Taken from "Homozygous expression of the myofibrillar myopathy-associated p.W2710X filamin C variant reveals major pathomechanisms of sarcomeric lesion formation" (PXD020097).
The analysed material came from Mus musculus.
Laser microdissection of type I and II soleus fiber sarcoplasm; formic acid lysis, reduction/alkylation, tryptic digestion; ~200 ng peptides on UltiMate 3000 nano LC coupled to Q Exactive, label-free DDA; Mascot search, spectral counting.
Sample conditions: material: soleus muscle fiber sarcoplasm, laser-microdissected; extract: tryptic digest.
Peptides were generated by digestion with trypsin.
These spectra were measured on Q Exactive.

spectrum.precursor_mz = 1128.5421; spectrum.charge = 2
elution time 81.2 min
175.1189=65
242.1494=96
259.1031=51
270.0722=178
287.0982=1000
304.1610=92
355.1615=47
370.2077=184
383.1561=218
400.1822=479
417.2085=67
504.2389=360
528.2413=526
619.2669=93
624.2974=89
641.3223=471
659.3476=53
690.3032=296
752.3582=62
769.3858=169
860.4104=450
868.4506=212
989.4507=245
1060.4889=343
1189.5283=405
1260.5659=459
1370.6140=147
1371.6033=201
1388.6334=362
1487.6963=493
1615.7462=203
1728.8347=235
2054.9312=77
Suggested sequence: [+57.0215]-NDLQLQVQAEAEGLADAEER (0.50); else ND[+57.0215]LQLQVQAEAEGLADAEER (0.20); else none of these (0.30)
Precursor neutral mass: 2255.070 Da
Ion assignments, assuming the first: {"y(1) +R": 175.1189, "y(2) +E": 304.1610, "y(4) +AE": 504.2389, "y(5) +D": 619.2669, "y(6) +A": 690.3032, "y(8) +GL": 860.4104, "y(9) +E": 989.4507, "y(10) +A": 1060.4889, "y(11) +E": 1189.5283, "y(12) +A": 1260.5659, "y(13) +Q": 1388.6334, "y(14) +V": 1487.6963, "y(15) +Q": 1615.7462, "y(16) +L": 1728.8347, "b(2) +[+57.0215]-ND": 287.0982, "b(3) +L": 400.1822, "b(4) +Q": 528.2413, "b(5) +L": 641.3223, "b(6) +Q": 769.3858, "b(7) +V": 868.4506, "y(13)-18": 1370.6140, "y(13)-17": 1371.6033, "b(2)-17": 270.0722, "b(3)-17": 383.1561, "b(5)-17": 624.2974, "b(6)-17": 752.3582, "a(2)": 259.1031, "internal LQ": 242.1494, "internal QLQ": 370.2077}